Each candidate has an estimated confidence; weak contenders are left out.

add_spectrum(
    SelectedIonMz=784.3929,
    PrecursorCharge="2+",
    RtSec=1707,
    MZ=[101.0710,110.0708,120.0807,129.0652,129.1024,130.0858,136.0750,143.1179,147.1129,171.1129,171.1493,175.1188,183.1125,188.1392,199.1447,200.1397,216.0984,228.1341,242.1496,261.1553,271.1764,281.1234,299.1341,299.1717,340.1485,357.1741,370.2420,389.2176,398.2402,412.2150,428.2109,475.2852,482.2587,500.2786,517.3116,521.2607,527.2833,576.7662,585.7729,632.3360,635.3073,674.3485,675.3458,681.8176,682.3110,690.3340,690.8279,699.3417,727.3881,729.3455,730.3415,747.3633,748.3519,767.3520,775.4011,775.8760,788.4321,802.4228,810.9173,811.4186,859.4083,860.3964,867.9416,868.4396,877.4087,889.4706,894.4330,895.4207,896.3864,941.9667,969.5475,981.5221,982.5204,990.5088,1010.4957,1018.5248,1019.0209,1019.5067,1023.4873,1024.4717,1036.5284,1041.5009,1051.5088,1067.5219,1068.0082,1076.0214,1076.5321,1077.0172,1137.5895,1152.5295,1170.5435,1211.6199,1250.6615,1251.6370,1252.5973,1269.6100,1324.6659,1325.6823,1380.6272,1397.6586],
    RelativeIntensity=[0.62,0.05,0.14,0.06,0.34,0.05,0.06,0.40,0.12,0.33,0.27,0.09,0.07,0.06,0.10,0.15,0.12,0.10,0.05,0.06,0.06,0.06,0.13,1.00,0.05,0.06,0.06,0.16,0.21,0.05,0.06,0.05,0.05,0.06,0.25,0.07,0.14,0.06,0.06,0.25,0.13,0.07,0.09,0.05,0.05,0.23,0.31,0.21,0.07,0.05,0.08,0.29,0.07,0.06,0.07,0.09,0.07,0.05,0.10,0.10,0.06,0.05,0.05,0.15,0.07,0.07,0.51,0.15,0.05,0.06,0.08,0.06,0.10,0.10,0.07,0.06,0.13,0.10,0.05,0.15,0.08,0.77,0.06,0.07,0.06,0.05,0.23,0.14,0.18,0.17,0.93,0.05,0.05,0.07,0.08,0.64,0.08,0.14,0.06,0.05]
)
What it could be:
#1 GLQVEFFDDKNQK - 0.99
Modifications: none; Mass error: +2.2 ppm; Share of listed intensity explained: 65%; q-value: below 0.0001; From protein: LPS export ABC transporter periplasmic protein LptC (Celly_0799, F0RCF4); Organism: Cellulophaga lytica; Measured neutral mass: 1566.771 Da
Annotated peaks: 101.0710 is imm. Q, 120.0807 is imm. F, 129.1024 is y1-18, 130.0858 is y1-17, 143.1179 is a2, 147.1129 is y1, 171.1129 is b2, 200.1397 is internal QV-28, 228.1341 is internal QV, 242.1496 is internal LQ, 271.1764 is a3, 299.1717 is b3, 357.1741 is internal QVE, 370.2420 is a4, 389.2176 is y3, 398.2402 is b4, 500.2786 is y4-17, 517.3116 is y4, 527.2833 is b5, 576.7662 is y9-18^2+, 585.7729 is y9^2+, 632.3360 is y5, 635.3073 is y10^2+, 674.3485 is b6, 690.3340 is y11-18^2+, 690.8279 is y11-17^2+, 699.3417 is y11^2+, 730.3415 is y6-17, 747.3633 is y6, 775.8760 is p-17^2+, 877.4087 is y7-17, 894.4330 is y7, 1023.4873 is y8-18, 1024.4717 is y8-17, 1041.5009 is y8, 1152.5295 is y9-18, 1170.5435 is y9, 1269.6100 is y10, 1397.6586 is y11

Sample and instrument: The study's record names Cellulophaga lytica and Pseudosulfitobacter pseudonitzschiae. Recorded for this sample: material: cells from agar colonies; medium: RMAR agar (1.2% agar). Enzyme: trypsin. The instrument in this experiment was Orbitrap Exploris 480; ions were fragmented by HCD.